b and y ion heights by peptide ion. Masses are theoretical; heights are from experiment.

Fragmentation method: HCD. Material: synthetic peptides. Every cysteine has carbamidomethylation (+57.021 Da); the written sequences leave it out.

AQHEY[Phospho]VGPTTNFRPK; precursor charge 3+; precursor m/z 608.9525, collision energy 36
147.1128:29 <y1>
200.1030:11 <b2>
244.1656:23 <y2>
337.1619:24 <b3>
355.1207:14 <b5++>
381.7165:9 <y6++>
400.2667:16 <y3>
466.2045:40 <b4>
480.7667:19 <y8++>
509.2774:6 <y9++>
547.3351:52 <y4>
661.3780:75 <y5>
709.2341:73 <b5>
762.4257:100 <y6>
808.3026:42 <b6>
813.3773:12 <y13++>
863.4734:71 <y7>
865.3240:92 <b7>
960.5261:21 <y8>
1017.5476:31 <y9>

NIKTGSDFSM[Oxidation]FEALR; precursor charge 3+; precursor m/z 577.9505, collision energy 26
175.1190:12 <y1>
228.1343:13 <b2>
288.2030:7 <y2>
318.1792:9 <y5++>
358.6823:3 <b7++>
359.2401:27 <y3>
391.6969:15 <y6++>
432.2165:4 <b8++>
435.2129:17 <y7++>
457.2769:3 <b4>
475.7325:8 <b9++>
488.2827:46 <y4>
508.7471:6 <y8++>
549.2502:6 <b10++>
635.3511:100 <y5>
688.8112:3 <y12++>
716.3574:37 <b7>
752.8586:21 <y13++>
782.3865:30 <y6>
809.4007:3 <y14++>
863.4258:16 <b8>
869.4186:25 <y7>
950.4578:8 <b9>
1016.4870:1 <y8>
1097.4932:6 <b10>

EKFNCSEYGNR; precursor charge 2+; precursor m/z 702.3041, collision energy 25
175.1190:9 <y1>
258.1448:18 <b2>
346.1833:23 <y3>
405.2133:36 <b3>
509.2467:36 <y4>
519.2562:5 <b4>
573.7353:9 <y9++>
637.7828:41 <y10++>
638.2892:36 <y5>
679.2868:9 <b5>
725.3213:41 <y6>
885.3519:36 <y7>
895.3615:9 <b7>
999.3949:59 <y8>
1146.4633:100 <y9>

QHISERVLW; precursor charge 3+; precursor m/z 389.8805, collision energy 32
205.0972:100 <y1>
266.1248:31 <b2>
318.1812:15 <y2>
376.1959:12 <b6++>
379.2088:19 <b3>
425.7301:19 <b7++>
482.2722:15 <b8++>
573.3508:19 <y4>
595.2834:12 <b5>
702.3933:15 <y5>
751.3846:12 <b6>
789.4254:46 <y6>
850.4530:15 <b7>
902.5094:15 <y7>

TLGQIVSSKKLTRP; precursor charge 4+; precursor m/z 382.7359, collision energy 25
116.0706:2 <y1>
215.1390:15 <b2>
243.6554:1 <y4++>
306.1907:2 <y8+++>
307.7029:2 <y5++>
339.2135:2 <y9+++>
371.7503:5 <y6++>
373.2194:6 <y3>
376.9082:2 <y10+++>
400.2191:18 <b4>
415.2664:7 <y7++>
419.5944:1 <y11+++>
438.6015:12 <y12+++>
458.7823:100 <y8++>
476.2962:7 <y13+++>
486.3035:12 <y4>
508.3166:54 <y9++>
513.3031:11 <b5>
564.8586:44 <y10++>
614.3984:11 <y5>
628.8879:4 <y11++>
657.3986:8 <y12++>
742.4934:2 <y6>
829.5254:1 <y7>
916.5574:2 <y8>

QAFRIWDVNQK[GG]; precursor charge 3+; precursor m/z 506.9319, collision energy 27
200.1030:7 <b2>
252.1323:6 <y3++>
261.1557:100 <y1>
301.6665:7 <y4++>
308.6819:11 <b5++>
389.2143:31 <y2>
459.2350:10 <b7++>
503.2572:39 <y3>
565.7907:10 <b9++>
602.3256:40 <y4>
616.3566:73 <b5>
629.8200:66 <b10++>
660.3464:37 <y9++>
695.8649:14 <y10++>
717.3526:24 <y5>
903.4319:14 <y6>
917.4628:21 <b7>
1016.5160:17 <y7>
1130.5741:8 <b9>

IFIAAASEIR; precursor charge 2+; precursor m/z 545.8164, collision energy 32
175.1190:8 <y1>
261.1598:82 <b2>
288.2030:13 <y2>
374.2438:11 <b3>
415.7402:1 <y8++>
417.2456:2 <y3>
445.2809:3 <b4>
504.2776:12 <y4>
516.3181:2 <b5>
575.3148:24 <y5>
646.3519:53 <y6>
717.3890:100 <y7>
830.4730:84 <y8>
977.5414:15 <y9>

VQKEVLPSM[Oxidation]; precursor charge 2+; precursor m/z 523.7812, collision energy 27
166.0532:22 <y1>
228.1343:14 <b2>
253.0853:17 <y2>
350.1380:100 <y3>
356.2292:2 <b3>
441.2582:1 <b8++>
463.2221:21 <y4>
474.2469:2 <y8++>
485.2718:6 <b4>
584.3402:16 <b5>
697.4243:43 <b6>
794.4771:4 <b7>
819.4280:22 <y7>
881.5091:7 <b8>
947.4866:4 <y8>

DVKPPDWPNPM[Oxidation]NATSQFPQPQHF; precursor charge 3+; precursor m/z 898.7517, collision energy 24
215.1026:4 <b2>
303.1452:16 <y2>
343.1976:10 <b3>
377.1876:18 <y6++>
440.2504:5 <b4>
450.7218:8 <y7++>
468.2347:7 <b8++>
528.2565:59 <y4>
558.2671:2 <y9++>
573.7825:4 <b10++>
647.3002:4 <b11++>
652.3301:9 <b6>
704.3217:4 <b12++>
739.8403:16 <b13++>
753.3679:100 <y6>
790.3641:9 <b14++>
823.3750:67 <y14++>
833.8801:6 <b15++>
838.4094:29 <b7>
900.4363:34 <y7>
928.9229:20 <y16++>
935.4622:20 <b8>
971.4436:23 <b17++>
1021.9625:7 <y17++>
1028.4949:8 <y8>
1049.5051:39 <b9>
1083.9993:3 <b19++>
1115.5269:24 <y9>
1176.5288:35 <y20++>
1216.5746:25 <y10>
1240.5763:5 <y21++>
1401.6545:5 <y12>

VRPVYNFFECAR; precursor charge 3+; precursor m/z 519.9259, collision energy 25
175.1190:4 <y1>
246.1561:3 <y2>
256.1768:8 <b2>
341.6525:16 <y5++>
365.2057:19 <b6++>
406.1867:32 <y3>
415.1867:7 <y6++>
438.7400:13 <b7++>
452.2980:23 <b4>
535.2293:100 <y4>
615.3613:22 <b5>
651.8004:3 <y10++>
682.2977:94 <y5>
729.4042:82 <b6>
829.3661:22 <y6>
876.4727:42 <b7>
943.4091:3 <y7>
1023.5411:4 <b8>

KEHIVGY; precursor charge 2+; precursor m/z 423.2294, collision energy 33
182.0812:100 <y1>
239.1026:75 <y2>
254.6475:5 <b4++>
258.1448:7 <b2>
395.2037:52 <b3>
508.2878:39 <b4>
607.3562:17 <b5>
664.3777:6 <b6>

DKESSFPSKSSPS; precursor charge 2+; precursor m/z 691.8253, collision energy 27
203.1026:100 <y2>
244.1292:23 <b2>
290.1347:12 <y3>
345.1768:2 <y7++>
373.1718:27 <b3>
377.1667:2 <y4>
460.2038:13 <b4>
505.2617:5 <y5>
547.2358:10 <b5>
590.7776:11 <b11++>
592.2937:6 <y6>
634.3119:23 <y12++>
639.3041:15 <b12++>
689.3464:92 <y7>
694.3043:39 <b6>
791.3570:3 <b7>
836.4149:20 <y8>
878.3890:3 <b8>
923.4469:12 <y9>
1006.4840:7 <b9>
1010.4789:25 <y10>
1093.5160:5 <b10>
1139.5215:18 <y11>
1180.5481:33 <b11>